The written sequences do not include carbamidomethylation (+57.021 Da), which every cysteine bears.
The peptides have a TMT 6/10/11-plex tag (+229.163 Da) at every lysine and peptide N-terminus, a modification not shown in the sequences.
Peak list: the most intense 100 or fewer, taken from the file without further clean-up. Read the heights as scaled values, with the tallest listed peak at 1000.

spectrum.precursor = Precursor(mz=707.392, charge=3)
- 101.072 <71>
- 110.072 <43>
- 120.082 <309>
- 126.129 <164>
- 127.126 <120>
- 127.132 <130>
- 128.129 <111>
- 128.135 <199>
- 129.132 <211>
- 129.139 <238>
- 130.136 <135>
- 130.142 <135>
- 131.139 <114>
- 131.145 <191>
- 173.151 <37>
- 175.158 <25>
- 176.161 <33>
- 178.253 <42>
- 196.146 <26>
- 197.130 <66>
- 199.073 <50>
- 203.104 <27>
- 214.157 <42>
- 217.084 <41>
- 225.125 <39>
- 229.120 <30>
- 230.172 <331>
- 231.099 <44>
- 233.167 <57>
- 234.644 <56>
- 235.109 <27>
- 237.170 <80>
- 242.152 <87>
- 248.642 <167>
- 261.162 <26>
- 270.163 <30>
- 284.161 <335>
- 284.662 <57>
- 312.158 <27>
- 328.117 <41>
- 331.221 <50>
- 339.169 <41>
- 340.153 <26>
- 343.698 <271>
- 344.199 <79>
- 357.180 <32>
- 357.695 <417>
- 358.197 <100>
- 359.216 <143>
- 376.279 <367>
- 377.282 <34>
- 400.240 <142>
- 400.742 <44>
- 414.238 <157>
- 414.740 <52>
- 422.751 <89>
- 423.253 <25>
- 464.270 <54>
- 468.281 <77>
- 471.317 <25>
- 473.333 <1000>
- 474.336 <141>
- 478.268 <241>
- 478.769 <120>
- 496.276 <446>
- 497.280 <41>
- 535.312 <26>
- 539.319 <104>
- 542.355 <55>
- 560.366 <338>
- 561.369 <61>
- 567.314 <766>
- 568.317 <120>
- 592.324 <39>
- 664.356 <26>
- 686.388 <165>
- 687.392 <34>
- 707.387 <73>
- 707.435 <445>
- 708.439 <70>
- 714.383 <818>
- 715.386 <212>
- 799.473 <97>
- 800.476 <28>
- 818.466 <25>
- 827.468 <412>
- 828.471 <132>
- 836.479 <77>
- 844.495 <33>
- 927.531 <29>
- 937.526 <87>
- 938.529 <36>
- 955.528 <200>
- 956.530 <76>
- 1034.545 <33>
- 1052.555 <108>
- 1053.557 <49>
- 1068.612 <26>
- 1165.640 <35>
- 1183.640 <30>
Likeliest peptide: EHAFIQIDTEFSPK - confident, 99%
Chemical formula: C92[13C]8H152N20[15N]2O28; From protein: Radical SAM domain protein (Dhaf_4182, B8FTU8); Location: 351-364; Precursor neutral mass: 2119.154 Da
Ion assignments: 101.072 Imm-Q; 110.072 Imm-H; 120.082 Imm-F; 126.129 tag reporter; 127.126 tag reporter; 127.132 tag reporter; 128.129 tag reporter; 128.135 tag reporter; 129.132 tag reporter; 129.139 tag reporter; 130.136 tag reporter; 130.142 tag reporter; 131.139 tag reporter; 131.145 tag reporter; 199.073 DT-H2O internal; 203.104 TE-CO internal; 214.157 IQ-CO internal; 217.084 DT internal; 229.120 ID internal; 230.172 cleaved tag; 231.099 TE internal; 233.167 FI-CO internal; 235.109 FS internal; 237.170 y2²⁺; 242.152 IQ internal; 248.642 b2²⁺; 261.162 FI internal; 284.161 b3²⁺; 284.662 b3²⁺ isotope; 331.221 a1; 357.180 QID internal; 357.695 b4²⁺; 358.197 b4²⁺ isotope; 359.216 b1; 376.279 y1; 377.282 y1 isotope; 414.238 b5²⁺; 414.740 b5²⁺ isotope; 468.281 a2; 473.333 y2; 474.336 y2 isotope; 478.268 b6²⁺; 478.769 b6²⁺ isotope; 496.276 b2; 497.280 b2 isotope; 539.319 a3; 542.355 y3-H2O; 560.366 y3; 561.369 y3 isotope; 567.314 b3; 568.317 b3 isotope; 592.324 b8²⁺; 686.388 a4; 687.392 a4 isotope; 714.383 b4; 715.386 b4 isotope; 799.473 a5; 800.476 a5 isotope; 818.466 y5-H2O; 827.468 b5; 828.471 b5 isotope; 836.479 y5; 927.531 a6; 937.526 y6; 938.529 y6 isotope; 955.528 b6; 956.530 b6 isotope; 1034.545 y7-H2O; 1052.555 y7; 1053.557 y7 isotope; 1068.612 b7; 1165.640 y8; 1183.640 b8

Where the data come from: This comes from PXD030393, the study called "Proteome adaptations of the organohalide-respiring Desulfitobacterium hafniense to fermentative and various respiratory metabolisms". Taxonomy: Desulfitobacterium hafniense DCB-2. Proteolysis was carried out with trypsin. Fragmentation was carried out by HCD, with Orbitrap Fusion Lumos as the instrument.